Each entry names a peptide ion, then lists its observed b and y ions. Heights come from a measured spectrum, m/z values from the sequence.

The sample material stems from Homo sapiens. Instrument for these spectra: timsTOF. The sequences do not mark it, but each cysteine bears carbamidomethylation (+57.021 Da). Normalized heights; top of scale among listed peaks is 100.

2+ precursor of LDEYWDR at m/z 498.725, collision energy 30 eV
-----
229.12(43) b2;
290.15(39) y2;
476.23(71) y3;
521.22(15) b4;
639.29(83) y4;
768.33(100) y5;
883.36(87) y6
-----

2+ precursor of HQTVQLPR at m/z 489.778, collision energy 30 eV
-----
266.12(20) b2;
272.17(26) y2;
367.17(13) b3;
385.26(19) y3;
466.24(9) b4;
513.31(25) y4;
594.30(25) b5;
612.38(23) y5;
707.38(8) b6;
713.43(87) y6;
804.44(11) b7;
841.49(100) y7
-----

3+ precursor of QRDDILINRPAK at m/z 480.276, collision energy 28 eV
-----
285.17(11) b2;
315.20(15) y3;
349.72(12) y6++;
400.19(7) b3;
406.26(15) y7++;
471.30(10) y4;
515.22(97) b4;
562.81(15) b9++;
577.83(11) y10++;
585.35(35) y5;
611.34(10) b10++;
628.30(100) b5;
646.86(28) b11++;
655.88(12) y11++;
698.43(63) y6;
741.39(30) b6;
811.51(9) y7;
854.47(3) b7;
968.52(8) b8
-----

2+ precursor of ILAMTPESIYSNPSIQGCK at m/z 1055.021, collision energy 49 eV
-----
298.21(100) b3;
429.25(37) b4;
492.22(20) y4;
530.30(38) b5;
756.40(61) b7;
789.39(46) y7;
903.44(45) y8;
956.51(37) b9;
990.47(18) y9;
1119.58(64) b10;
1153.53(62) y10;
1579.74(52) y14
-----